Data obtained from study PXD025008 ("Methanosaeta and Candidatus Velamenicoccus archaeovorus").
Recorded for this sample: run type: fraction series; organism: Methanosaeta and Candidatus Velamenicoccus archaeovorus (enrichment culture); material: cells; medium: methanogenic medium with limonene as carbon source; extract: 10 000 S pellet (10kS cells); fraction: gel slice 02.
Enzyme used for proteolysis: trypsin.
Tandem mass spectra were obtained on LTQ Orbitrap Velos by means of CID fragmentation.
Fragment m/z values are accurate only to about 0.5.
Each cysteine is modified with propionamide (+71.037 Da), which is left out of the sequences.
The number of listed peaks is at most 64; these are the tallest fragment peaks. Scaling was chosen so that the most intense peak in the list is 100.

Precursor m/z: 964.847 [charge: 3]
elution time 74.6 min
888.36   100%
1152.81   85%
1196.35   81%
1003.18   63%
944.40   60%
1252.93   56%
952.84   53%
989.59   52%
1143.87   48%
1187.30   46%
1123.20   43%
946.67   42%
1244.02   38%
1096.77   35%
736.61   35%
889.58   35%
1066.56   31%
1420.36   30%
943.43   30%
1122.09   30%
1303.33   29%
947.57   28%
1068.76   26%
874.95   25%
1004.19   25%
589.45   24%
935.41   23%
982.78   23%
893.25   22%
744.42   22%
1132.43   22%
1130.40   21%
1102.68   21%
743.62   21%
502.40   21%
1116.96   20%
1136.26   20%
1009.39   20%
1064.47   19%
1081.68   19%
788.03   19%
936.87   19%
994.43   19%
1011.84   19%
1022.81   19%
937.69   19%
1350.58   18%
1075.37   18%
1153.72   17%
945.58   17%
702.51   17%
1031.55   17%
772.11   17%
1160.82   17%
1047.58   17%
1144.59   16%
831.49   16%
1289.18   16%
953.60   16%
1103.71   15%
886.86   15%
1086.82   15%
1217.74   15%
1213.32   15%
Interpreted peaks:
589.45  y5
702.51  y6 +L
831.49  y7 +E
888.36  y8 +G
989.59  y9 +T
1102.68  y10 +L
1075.37  y20++
1289.18  y24++
952.84  b18++
1003.18  b19++ +T
1031.55  b20++ +G
1152.81  b22++ +EL
1252.93  b24++ +SL
1303.33  b25++ +T
502.40  y4 or b5
1187.30  b23-H2O++ or y22-H2O++
1196.35  y22++ or b23++
1103.71  y10 isotope
Possible sequences:
1. TLTDAEINPVHQSVLDGLTGELSLTLR (99%)
Mods: none | Monoisotopic mass: 2891.5240 Da | Explained intensity: 39% | Backbone bonds with an ion: 10 of 26 | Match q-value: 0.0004 | Neutral mass: 2891.519 Da | Residues whose order the peaks leave open: T1-T3, D4-I7, N8-G17, S23-L24, L26-R27